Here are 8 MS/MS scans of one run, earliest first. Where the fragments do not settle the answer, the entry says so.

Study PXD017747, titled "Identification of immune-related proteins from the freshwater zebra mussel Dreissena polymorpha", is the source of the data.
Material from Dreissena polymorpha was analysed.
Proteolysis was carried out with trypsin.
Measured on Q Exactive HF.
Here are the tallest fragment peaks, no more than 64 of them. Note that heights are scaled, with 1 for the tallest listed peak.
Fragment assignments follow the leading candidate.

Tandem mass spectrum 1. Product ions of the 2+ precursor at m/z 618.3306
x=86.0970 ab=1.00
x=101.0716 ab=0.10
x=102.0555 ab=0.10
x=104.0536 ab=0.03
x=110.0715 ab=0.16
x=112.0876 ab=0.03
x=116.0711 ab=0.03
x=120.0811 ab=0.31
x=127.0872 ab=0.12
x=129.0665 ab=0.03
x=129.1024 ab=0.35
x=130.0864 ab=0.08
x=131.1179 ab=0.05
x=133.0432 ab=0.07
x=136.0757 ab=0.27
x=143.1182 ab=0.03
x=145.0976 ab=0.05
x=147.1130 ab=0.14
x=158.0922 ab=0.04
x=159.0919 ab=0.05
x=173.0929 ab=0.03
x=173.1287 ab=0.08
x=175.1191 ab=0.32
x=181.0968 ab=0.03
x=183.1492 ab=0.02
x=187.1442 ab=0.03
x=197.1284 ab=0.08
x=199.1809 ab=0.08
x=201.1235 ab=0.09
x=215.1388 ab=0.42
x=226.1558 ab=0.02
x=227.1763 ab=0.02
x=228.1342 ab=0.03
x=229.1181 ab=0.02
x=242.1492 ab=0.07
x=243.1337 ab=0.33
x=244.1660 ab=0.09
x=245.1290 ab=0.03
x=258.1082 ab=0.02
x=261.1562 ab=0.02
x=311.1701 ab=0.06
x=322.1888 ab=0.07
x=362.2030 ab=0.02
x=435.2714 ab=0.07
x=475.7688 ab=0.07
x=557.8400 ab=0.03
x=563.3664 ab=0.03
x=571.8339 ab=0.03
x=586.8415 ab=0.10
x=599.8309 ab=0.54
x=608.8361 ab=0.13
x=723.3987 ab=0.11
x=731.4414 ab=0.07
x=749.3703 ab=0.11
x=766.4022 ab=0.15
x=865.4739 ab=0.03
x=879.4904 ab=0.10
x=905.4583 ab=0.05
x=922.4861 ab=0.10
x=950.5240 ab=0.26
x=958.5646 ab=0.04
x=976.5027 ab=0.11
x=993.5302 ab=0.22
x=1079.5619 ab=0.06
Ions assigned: none made
Call: no peptide assigned

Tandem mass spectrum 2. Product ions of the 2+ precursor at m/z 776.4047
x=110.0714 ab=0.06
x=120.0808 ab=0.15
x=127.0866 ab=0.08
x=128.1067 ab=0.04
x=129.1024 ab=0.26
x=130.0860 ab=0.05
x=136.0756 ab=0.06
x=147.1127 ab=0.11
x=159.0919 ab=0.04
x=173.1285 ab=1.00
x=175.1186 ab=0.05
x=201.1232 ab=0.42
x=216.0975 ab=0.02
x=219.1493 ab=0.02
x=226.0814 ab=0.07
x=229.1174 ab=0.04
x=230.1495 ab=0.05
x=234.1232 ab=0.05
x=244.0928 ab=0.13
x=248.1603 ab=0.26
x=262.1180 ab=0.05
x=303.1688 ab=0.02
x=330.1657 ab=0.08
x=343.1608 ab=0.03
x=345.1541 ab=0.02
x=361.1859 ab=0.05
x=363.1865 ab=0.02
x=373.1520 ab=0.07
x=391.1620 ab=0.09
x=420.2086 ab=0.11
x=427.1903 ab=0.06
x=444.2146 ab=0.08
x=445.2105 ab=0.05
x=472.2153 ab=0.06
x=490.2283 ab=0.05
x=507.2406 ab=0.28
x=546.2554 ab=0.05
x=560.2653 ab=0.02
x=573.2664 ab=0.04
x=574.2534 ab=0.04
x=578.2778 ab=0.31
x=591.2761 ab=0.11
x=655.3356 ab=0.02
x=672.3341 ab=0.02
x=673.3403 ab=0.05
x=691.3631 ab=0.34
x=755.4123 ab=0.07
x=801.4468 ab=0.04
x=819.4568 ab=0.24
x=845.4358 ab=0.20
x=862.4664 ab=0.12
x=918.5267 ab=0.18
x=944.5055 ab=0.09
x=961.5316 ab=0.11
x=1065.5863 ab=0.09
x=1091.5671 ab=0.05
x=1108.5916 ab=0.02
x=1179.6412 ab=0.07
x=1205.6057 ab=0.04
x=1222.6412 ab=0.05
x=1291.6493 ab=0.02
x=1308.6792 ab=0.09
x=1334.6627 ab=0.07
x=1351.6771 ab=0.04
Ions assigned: y1 = 147.11, y2 = 248.16, y3 = 363.19, y4 = 420.21, y5 = 507.24, y6 = 578.28, y7 = 691.36, y8 = 862.47, y9 = 961.53, y10 = 1108.59, y11 = 1222.64, y12 = 1351.68, b2 = 201.12, b3 = 330.17, b5 = 591.28, y1-H2O = 129.10, y1-NH3 = 130.09, y2-H2O = 230.15, y6-H2O = 560.27, y8-NH3 = 845.44, y9-NH3 = 944.51, y10-NH3 = 1091.57, y11-NH3 = 1205.61, y12-NH3 = 1334.66, b5-H2O = 573.27, b5-NH3 = 574.25, b6-H2O = 672.33, a2 = 173.13, int(ASG) = 216.10, int(EN-H2O) = 226.08, int(VE) = 229.12, int(NF-CO) = 234.12, int(EN) = 244.09, int(NF) = 262.12, int(VEN) = 343.16, int(NFV) = 361.19, int(ENF-H2O) = 373.15, int(ENF) = 391.16, int(VENF) = 490.23, imm. F = 120.08
Call: TVENFVK(carb)LASGDTK
P(correct): 90%
PTMs: carbamylation on K7
Theoretical neutral mass: 1550.7940 Da
Error: +0.5 ppm
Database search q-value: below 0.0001
Protein: Peptidyl-prolyl cis-trans isomerase (DPMN_174275, A0A9D4E4F8)
Protein positions: 61-74

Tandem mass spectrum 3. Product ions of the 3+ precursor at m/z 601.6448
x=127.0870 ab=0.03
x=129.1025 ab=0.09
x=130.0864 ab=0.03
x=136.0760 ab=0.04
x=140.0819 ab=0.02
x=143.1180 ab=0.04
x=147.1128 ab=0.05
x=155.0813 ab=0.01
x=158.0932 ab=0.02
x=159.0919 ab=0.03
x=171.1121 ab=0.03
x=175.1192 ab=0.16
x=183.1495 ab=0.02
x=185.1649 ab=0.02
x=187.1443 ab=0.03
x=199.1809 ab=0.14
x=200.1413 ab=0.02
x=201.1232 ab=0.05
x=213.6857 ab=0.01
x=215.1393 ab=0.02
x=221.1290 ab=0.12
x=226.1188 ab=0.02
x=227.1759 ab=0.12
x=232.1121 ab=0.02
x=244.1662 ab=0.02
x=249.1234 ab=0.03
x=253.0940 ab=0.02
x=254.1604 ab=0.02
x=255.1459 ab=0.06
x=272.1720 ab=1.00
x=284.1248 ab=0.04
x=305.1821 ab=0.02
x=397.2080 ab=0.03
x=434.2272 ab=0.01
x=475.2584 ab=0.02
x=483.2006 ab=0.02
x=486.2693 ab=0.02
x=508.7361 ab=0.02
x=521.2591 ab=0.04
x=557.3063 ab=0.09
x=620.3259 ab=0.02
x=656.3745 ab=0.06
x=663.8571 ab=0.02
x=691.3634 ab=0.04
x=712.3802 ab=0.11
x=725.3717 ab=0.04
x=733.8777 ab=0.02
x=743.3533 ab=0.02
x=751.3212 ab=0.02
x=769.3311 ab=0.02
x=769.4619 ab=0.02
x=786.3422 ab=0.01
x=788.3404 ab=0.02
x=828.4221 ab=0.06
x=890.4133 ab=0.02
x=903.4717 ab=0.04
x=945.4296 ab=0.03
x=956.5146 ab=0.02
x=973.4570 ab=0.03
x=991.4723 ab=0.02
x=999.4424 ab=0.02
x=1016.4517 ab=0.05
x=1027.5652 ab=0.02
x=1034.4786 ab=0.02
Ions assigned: none made
Call: no reliable match

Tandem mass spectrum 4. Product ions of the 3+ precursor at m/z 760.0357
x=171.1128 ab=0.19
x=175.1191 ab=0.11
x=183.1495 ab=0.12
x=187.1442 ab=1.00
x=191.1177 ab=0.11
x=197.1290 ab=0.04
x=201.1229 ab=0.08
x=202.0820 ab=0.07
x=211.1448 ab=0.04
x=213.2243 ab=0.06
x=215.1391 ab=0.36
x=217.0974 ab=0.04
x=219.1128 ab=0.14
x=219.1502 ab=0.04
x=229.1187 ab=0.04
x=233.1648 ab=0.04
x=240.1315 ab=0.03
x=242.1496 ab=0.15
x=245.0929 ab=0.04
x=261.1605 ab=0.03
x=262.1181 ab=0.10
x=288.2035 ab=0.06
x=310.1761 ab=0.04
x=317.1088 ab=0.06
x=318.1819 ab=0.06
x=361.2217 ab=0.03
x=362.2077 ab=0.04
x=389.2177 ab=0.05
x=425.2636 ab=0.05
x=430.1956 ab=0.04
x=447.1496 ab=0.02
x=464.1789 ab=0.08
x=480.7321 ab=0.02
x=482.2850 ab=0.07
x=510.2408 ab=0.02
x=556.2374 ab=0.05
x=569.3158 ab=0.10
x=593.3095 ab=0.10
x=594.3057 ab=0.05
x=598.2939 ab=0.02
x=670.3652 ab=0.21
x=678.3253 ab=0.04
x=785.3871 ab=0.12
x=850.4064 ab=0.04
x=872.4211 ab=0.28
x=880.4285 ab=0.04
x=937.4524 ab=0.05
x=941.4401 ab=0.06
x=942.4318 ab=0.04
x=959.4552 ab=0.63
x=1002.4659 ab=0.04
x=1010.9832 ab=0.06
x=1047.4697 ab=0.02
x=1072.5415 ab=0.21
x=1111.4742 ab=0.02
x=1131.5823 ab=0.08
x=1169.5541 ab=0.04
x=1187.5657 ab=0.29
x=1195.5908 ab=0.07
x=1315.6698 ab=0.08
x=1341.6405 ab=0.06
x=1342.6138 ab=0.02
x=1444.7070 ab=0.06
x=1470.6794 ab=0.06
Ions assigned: none made
Call: unknown

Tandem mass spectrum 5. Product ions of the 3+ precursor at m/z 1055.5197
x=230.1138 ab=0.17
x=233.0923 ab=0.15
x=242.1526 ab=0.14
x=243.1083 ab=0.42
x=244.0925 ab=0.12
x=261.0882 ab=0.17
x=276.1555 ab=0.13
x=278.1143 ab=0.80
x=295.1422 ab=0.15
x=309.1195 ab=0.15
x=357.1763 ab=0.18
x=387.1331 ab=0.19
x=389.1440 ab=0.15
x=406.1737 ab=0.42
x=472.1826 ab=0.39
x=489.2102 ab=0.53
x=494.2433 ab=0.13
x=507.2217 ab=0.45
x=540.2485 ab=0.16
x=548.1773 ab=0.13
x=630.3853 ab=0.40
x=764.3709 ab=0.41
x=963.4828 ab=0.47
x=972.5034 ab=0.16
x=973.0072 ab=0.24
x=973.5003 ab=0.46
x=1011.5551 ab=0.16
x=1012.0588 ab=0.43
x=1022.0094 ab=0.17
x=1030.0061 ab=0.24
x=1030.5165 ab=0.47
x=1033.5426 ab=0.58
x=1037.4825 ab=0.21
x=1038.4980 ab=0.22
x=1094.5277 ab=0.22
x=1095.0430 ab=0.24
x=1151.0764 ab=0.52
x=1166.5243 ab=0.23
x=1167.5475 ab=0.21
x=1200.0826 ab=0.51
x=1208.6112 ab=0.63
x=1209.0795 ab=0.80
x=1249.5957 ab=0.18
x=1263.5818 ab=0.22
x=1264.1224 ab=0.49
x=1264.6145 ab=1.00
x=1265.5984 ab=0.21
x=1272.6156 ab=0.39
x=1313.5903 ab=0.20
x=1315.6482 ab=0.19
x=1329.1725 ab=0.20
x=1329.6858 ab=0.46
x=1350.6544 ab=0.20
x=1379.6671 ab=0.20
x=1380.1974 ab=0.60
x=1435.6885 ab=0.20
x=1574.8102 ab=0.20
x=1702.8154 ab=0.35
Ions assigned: y2 = 276.16, y5 = 630.39, y16^2 = 972.50, y17^2 = 1030.01, y18^2 = 1094.53, y19^2 = 1151.08, y20^2 = 1208.61, y21^2 = 1272.62, y22^2 = 1329.17, y23^2 = 1379.67, b2 = 278.11, b3 = 406.17, b4 = 507.22, y16-H2O^2 = 963.48, y20-NH3^2 = 1200.08, y21-NH3^2 = 1264.12, b2-NH3 = 261.09, b3-NH3 = 389.14, b4-H2O = 489.21, b24-H2O^2 = 1435.69, int(IQD) = 357.18, y16^2 13C = 973.01, y16^2 13C2 = 973.50, y17^2 13C = 1030.52, y21-NH3^2 13C = 1264.61, y22^2 13C = 1329.69
Call: YNQTIQDLEDQLEEEESGRQKLQLEK isolated at M+1
P(correct): 90%
PTMs: none
Theoretical neutral mass: 3162.5317 Da
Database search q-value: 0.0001
Protein: Myosin motor domain-containing protein (DPMN_026642, A0A9D4RDQ0)
Protein positions: 841-866

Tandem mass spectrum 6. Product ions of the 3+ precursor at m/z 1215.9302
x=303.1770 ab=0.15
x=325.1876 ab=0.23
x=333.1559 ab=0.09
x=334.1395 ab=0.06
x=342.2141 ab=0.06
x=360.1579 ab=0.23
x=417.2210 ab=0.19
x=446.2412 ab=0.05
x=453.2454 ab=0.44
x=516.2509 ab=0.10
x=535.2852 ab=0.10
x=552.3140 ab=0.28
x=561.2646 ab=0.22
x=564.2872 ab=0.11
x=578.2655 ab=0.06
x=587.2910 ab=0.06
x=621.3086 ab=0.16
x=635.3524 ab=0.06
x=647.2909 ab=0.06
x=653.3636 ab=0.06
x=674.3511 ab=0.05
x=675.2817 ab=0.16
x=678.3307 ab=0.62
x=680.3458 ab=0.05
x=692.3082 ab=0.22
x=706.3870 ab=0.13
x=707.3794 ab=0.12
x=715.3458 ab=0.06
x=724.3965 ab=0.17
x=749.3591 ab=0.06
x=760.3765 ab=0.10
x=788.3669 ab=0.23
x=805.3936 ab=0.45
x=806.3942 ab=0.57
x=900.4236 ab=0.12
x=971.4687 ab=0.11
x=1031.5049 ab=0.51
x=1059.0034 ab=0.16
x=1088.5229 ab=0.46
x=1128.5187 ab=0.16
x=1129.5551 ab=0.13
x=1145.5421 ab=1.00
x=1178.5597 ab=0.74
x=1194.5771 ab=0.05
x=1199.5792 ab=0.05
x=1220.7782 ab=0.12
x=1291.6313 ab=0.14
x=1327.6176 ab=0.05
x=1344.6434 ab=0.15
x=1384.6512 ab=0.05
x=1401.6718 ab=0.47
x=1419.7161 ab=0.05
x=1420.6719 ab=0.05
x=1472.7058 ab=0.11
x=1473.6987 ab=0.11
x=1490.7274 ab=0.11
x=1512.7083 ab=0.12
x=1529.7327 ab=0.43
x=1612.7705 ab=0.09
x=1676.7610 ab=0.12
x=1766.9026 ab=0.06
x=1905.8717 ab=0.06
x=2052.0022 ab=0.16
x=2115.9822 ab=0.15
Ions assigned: y2 = 303.18, y3 = 417.22, y4 = 564.29, y5 = 621.31, y6 = 678.33, y7 = 806.39, y9 = 1031.50, y9^2 = 516.25, y10 = 1088.52, y11 = 1145.54, y13 = 1344.64, y14 = 1401.67, y15 = 1472.71, y16 = 1529.73, y17 = 1676.76, y19 = 1905.87, y21 = 2115.98, b3 = 360.16, b5 = 578.27, b6 = 692.31, b7 = 805.39, b10 = 1129.56, y11-NH3 = 1128.52, y13-NH3 = 1327.62, y14-NH3 = 1384.65, y16-NH3 = 1512.71, y21-CH4SO = 2052.00, b6-NH3 = 675.28, b7-NH3 = 788.37, int(NIP) = 325.19, int(FAN) = 333.16, int(DFA) = 334.14, int(FANI) = 446.24, int(PNLQ) = 453.25, int(PNLQV) = 552.31, int(PITQM(ox)) = 587.29, int(PNLQVT) = 653.36, y15 13C = 1473.70
Call: MLDFANIPNLQVTAPITQM(ox)GAGQAGGPQQGGFNQR isolated at M+2
P(correct): 65%
Competing matches: MLDFANIPNLQVTAPITQ(deam)M(ox)GAGQAGGPQQGGFNQR isolated at M+1 (25%)
Protein: Small ribosomal subunit protein eS17 (DPMN_113043, A0A9D4QQB1)
Protein positions: 109-143

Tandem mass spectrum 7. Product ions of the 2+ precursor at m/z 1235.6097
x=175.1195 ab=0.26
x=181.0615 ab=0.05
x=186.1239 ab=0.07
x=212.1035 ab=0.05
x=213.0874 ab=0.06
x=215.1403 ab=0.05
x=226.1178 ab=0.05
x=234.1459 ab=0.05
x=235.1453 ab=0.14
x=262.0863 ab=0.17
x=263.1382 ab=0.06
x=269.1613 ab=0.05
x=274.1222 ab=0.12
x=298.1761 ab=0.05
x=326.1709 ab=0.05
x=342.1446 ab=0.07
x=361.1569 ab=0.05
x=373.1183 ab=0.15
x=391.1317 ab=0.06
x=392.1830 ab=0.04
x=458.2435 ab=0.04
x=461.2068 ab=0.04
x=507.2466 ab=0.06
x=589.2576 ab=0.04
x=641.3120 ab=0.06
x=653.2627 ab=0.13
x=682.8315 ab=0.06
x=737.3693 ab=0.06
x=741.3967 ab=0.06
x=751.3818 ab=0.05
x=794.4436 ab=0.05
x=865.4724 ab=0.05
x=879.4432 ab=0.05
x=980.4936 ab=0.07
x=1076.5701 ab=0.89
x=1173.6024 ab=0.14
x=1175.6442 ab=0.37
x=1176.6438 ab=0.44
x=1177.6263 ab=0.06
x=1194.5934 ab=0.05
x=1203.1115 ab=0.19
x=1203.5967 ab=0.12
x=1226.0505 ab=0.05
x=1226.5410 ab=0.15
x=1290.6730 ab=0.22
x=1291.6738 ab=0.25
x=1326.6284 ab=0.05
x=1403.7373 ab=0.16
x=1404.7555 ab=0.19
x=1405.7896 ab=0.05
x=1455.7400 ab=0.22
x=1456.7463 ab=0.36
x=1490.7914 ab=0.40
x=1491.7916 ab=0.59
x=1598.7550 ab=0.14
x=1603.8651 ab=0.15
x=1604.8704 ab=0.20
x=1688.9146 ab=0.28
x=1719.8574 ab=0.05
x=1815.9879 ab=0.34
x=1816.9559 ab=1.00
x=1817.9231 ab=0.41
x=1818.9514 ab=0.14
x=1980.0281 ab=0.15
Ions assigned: y1 = 175.12, y6 = 794.44, y7 = 865.47, y9 = 1076.57, y10 = 1175.64, y11 = 1290.67, y13 = 1490.79, y14 = 1603.87, b2 = 263.14, b3 = 392.18, b5 = 653.26, a2 = 235.15, int(PDI) = 326.17, int(ENM(ox)-H2O) = 373.12, int(ENM(ox)) = 391.13, int(PDISLD) = 641.31, y10 13C = 1176.64, y11 13C = 1291.67, y13 13C = 1491.79, y14 13C = 1604.87
Call: VYENM(ox)PDISLDVPNAYTLLER isolated at M+2
P(correct): 99%
PTMs: oxidation on M5
Theoretical neutral mass: 2467.1941 Da
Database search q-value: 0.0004
Protein: Programmed cell death protein 4 (DPMN_027313, A0A9D4LV15)
Protein positions: 295-315

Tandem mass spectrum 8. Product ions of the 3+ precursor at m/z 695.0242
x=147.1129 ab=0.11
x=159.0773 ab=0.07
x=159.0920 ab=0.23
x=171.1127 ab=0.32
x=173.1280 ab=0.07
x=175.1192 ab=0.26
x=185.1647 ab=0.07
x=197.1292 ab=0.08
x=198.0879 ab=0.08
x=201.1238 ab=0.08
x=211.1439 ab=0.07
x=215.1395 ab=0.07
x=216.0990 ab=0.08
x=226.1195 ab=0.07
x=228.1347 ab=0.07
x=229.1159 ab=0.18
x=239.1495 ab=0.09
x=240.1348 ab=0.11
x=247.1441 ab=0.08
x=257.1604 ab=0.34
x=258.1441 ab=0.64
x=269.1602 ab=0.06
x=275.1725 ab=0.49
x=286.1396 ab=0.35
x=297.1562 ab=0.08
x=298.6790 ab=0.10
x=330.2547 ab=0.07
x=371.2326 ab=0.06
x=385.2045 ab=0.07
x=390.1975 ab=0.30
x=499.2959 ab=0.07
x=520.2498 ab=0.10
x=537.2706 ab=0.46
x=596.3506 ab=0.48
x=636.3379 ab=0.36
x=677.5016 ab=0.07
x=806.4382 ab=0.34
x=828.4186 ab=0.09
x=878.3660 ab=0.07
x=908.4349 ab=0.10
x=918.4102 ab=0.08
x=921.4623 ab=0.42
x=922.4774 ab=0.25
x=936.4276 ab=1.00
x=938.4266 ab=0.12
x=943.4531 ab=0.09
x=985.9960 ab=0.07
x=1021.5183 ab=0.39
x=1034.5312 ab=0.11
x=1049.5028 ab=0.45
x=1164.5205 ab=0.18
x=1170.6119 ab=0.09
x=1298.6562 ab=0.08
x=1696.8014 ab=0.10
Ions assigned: y1 = 147.11, y2 = 275.17, y3 = 390.20, y4 = 537.27, y5 = 636.34, y7 = 806.44, y8 = 921.46, y9 = 1034.53, y11 = 1298.66, y14^2 = 828.42, b2 = 171.11, b3 = 228.13, b9 = 936.43, b10 = 1049.50, y2-H2O = 257.16, y2-NH3 = 258.14, y4-NH3 = 520.25, b9-H2O = 918.41, a9 = 908.43, a10 = 1021.52, int(GT) = 159.08, int(TV-CO) = 173.13, int(GGT-H2O) = 198.09, int(TV) = 201.12, int(GGT) = 216.10, int(VE) = 229.12, int(VF) = 247.14, int(IDG) = 286.14
Call: LGGTVEDIELIDGLVFDQK and a sodium ion in place of a proton (+21.982 Da), position not fixed by the fragments
P(correct): 90%
Protein: T-complex protein 1 subunit delta (DPMN_101754, A0A9D4LKH8)
Protein positions: 310-328